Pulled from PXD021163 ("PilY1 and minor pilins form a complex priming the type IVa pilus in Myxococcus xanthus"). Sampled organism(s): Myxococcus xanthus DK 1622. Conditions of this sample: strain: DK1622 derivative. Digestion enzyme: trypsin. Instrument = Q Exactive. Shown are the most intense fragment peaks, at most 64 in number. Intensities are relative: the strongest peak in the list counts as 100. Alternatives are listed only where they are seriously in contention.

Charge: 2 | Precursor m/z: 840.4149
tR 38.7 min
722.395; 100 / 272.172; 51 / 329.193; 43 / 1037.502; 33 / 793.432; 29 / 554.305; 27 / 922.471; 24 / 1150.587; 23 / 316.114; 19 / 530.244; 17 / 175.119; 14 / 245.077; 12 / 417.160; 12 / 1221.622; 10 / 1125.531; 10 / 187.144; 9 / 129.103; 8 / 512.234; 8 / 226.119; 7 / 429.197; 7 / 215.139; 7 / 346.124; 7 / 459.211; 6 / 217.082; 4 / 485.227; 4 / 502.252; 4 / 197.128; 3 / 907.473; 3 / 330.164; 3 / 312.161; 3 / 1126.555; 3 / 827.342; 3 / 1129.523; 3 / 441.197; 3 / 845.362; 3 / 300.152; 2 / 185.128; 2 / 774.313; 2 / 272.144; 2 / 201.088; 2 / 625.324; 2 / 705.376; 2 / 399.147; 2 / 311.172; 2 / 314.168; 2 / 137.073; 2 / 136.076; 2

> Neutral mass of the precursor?
1678.815 Da, calculated as (m/z − 1.00728) × 2.

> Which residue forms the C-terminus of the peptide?
That is arginine (R).

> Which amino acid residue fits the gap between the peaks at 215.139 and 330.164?
Gap 115.025: aspartate (D), residue mass 115.027.

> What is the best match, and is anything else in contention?
LTDEALDEAPAPQPGR - firm, 99%

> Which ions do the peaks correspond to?
- 175.119: y1
- 329.193: y3
- 554.305: y5
- 722.395: y7
- 793.432: y8
- 922.471: y9
- 1037.502: y10
- 1150.587: y11
- 1221.622: y12
- 215.139: b2
- 330.164: b3
- 459.211: b4
- 530.244: b5
- 197.128: b2-H2O
- 441.197: b4-H2O
- 512.234: b5-H2O
- 625.324: b6-H2O
- 187.144: a2
- 502.252: a5
- 185.128: internal-AL
- 201.088: internal-EA
- 217.082: internal-TD
- 226.119: internal-PQ
- 245.077: internal-DE
- 316.114: internal-DEA
- 346.124: internal-TDE
- 417.160: internal-TDEA
- 429.197: internal-DEAL

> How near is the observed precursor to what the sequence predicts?
Expected m/z 840.4154; deviation -0.6 ppm.